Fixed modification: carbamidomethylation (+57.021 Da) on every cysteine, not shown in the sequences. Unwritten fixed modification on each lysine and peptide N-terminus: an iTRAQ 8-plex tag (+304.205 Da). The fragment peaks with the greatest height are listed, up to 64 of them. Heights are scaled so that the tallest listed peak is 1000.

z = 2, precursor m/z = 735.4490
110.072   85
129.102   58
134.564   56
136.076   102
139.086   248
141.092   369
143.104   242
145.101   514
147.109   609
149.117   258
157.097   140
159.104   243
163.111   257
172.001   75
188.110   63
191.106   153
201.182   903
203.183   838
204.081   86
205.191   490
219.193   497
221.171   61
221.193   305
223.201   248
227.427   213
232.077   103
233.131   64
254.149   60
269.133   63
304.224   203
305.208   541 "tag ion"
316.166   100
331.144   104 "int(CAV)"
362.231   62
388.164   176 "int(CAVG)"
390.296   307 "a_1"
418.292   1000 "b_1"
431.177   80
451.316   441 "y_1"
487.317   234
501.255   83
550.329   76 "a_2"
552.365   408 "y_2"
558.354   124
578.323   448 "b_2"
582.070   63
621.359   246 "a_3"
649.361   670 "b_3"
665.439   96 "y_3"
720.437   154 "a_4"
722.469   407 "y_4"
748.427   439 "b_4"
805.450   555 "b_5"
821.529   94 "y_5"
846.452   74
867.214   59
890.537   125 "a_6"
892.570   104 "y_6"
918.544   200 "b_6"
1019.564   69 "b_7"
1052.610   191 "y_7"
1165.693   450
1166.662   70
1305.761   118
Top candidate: ICAVGITK
Certainty: 99%
PTMs: only the fixed ones
Calculated monoisotopic mass: 1468.8897 Da
Mass error: -4.2 ppm
Share of listed intensity explained: 43%
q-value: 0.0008
Source protein: Exportin-2 (CSE1L, A0A8C2SFR4)
Taxon: Capra hircus
Measured neutral mass: 1468.883 Da
Residues whose order the peaks leave open: none

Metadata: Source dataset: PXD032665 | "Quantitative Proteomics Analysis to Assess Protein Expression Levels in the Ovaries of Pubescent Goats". The sample comes from Capra hircus. Proteins were digested with trypsin. These spectra were measured on Q Exactive HF.